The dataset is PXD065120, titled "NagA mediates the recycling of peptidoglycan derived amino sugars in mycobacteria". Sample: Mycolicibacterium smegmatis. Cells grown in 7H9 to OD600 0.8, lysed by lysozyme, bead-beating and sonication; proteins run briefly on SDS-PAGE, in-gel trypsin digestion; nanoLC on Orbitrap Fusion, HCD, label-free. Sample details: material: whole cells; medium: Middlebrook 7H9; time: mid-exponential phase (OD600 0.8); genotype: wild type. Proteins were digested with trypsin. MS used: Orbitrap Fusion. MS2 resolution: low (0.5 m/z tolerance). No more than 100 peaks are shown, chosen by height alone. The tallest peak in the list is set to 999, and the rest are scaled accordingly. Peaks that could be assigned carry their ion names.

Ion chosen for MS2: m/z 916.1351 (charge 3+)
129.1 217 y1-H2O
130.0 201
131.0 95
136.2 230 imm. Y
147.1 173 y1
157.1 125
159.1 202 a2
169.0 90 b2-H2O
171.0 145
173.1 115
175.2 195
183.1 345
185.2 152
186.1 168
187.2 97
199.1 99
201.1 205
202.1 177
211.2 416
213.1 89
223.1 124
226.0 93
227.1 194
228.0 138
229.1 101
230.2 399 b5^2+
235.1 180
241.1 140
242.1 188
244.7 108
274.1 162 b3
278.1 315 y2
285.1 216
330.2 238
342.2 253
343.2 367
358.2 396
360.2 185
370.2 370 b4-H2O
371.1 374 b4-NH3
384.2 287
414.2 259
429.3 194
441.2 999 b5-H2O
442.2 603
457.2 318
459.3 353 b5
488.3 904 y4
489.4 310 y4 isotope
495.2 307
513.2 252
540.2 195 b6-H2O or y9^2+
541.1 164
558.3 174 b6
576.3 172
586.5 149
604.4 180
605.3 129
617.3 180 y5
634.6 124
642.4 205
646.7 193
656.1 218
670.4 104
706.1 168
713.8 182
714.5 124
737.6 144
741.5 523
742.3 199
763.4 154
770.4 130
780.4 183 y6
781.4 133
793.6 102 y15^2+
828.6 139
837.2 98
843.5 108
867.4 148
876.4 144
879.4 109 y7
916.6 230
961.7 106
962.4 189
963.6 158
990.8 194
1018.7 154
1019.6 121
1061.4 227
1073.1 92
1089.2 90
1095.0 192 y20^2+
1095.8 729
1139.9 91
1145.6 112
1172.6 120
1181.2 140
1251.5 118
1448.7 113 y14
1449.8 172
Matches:
  EGSNAVPLFVFHPAGGSTVVYEPLMK (high)
Mods: none; Elemental formula: C127H192N30O36S; Calculated monoisotopic mass: 2745.3836 Da; Matched intensity: 30%; Cleavages seen: 11 of 25; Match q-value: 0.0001; Measured neutral mass: 2745.383 Da; Stretches of unproven order: E1-S3, N4-A5, P7-F11, P13-V19, P23-L24